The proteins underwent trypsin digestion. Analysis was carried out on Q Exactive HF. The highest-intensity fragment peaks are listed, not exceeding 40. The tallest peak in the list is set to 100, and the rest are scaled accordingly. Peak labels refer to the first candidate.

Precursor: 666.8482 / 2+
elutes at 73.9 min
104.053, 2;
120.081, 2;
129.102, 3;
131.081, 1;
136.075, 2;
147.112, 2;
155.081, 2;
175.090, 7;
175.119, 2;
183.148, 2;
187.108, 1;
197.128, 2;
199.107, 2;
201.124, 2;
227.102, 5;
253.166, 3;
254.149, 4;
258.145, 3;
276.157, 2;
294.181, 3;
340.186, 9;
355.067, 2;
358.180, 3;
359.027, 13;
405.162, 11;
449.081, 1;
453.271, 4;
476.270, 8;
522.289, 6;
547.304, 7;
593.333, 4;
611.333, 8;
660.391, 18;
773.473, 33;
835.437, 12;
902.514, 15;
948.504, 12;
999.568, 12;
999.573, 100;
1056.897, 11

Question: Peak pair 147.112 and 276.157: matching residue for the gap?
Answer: That is a gap of 129.045, so it matches glutamate (E) (residue mass 129.043).

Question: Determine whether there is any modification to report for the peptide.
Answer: Negative.

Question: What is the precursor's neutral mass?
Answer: With 1.00728 as the proton mass, (m/z − 1.00728) × 2 = 1331.682 Da.

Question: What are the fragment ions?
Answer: 999.57: y9; 773.47: y7; 660.39: y6; 902.51: y8; 340.19: int(PEL); 476.27: y4; 175.09: a2; 547.30: y5; 227.10: int(PE); 453.27: int(PELL); 129.10: y1-H2O; 258.15: y2-H2O; 201.12: int(SI); 147.11: y1; 199.11: int(PE-CO); 276.16: y2; 104.05: Imm-M

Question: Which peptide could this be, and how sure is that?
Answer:
1. AMMPELLASIEK (confident, 99%)

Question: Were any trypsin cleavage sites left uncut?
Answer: No missed sites.

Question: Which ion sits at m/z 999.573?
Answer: Identity of m/z 999.573: y9 - the last 9 residues (PELLASIEK), charge 1+.

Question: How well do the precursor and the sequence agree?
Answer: Taking 666.8487 as the calculated m/z, the error equals -0.8 ppm.

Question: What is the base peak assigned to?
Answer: The identity of the m/z 999.573 peak is y9: the last 9 residues (PELLASIEK), charge 1+.